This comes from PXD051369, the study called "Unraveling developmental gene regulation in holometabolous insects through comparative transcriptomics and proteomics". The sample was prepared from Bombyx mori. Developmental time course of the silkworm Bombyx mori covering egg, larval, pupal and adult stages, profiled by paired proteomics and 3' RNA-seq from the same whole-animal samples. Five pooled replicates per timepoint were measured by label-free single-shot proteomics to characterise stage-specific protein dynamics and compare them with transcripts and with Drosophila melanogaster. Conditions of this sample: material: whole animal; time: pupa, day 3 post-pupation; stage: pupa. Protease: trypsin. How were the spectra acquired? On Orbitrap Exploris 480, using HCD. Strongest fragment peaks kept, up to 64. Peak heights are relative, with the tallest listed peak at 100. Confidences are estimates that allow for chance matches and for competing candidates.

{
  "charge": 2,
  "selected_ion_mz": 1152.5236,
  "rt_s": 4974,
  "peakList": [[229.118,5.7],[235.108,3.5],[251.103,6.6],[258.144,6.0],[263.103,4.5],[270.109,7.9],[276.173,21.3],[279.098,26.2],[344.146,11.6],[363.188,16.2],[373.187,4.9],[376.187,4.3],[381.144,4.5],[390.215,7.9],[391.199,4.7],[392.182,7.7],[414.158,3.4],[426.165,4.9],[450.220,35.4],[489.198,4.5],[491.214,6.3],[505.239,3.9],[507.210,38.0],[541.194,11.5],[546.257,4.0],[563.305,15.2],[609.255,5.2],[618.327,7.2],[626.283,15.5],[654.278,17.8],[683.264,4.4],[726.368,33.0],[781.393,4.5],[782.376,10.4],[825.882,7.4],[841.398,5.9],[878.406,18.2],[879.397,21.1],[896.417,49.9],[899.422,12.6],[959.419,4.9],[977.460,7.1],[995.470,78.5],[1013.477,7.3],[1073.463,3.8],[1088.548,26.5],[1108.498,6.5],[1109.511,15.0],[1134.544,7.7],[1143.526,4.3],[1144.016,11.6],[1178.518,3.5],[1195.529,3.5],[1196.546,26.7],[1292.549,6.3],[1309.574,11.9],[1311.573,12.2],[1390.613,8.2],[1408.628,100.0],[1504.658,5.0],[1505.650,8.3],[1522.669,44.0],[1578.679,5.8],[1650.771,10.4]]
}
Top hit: YDLDFKNPDSNPGDYLSSEK
Conf.: 99%
Modified residues: none | Elemental formula: C101H146N24O38 | Calculated mass: 2303.0230 Da | Precursor error: +4.2 ppm | Share of listed intensity explained: 89% | Cleavages seen: 15 of 19 | Precursor neutral mass: 2303.033 Da | Residues whose order the peaks leave open: Y1-D2, P12-G13, S18-K20
Interpreted peaks:
- 229.118: internal-DL
- 235.108: internal-DF-CO
- 251.103: a2
- 258.144: y2-H2O
- 263.103: internal-DF
- 270.109: internal-PGD
- 276.173: internal-FK
- 279.098: b2
- 344.146: internal-DLD
- 363.188: y3
- 376.187: internal-LDF
- 390.215: internal-FKN
- 391.199: internal-DFK
- 392.182: b3
- 450.220: y4
- 489.198: b4-H2O
- 491.214: internal-DLDF
- 505.239: internal-DFKN
- 507.210: b4
- 546.257: y10-H2O^2
- 563.305: y5
- 626.283: a5
- 654.278: b5
- 726.368: y6
- 782.376: b6
- 825.882: y15^2
- 841.398: y7
- 878.406: b7-H2O
- 879.397: b7-NH3
- 896.417: b7
- 899.422: y16^2
- 977.460: y9-H2O
- 995.470: y9
- 1013.477: y18^2
- 1108.498: b9
- 1109.511: y10
- 1143.526: precursor-H2O^2
- 1144.016: precursor-NH3^2
- 1195.529: b10
- 1196.546: y11
- 1292.549: b11-NH3
- 1309.574: b11
- 1311.573: y12
- 1390.613: y13-H2O
- 1408.628: y13
- 1504.658: y14-H2O
- 1505.650: y14-NH3
- 1522.669: y14
- 1578.679: b14
- 1650.771: y15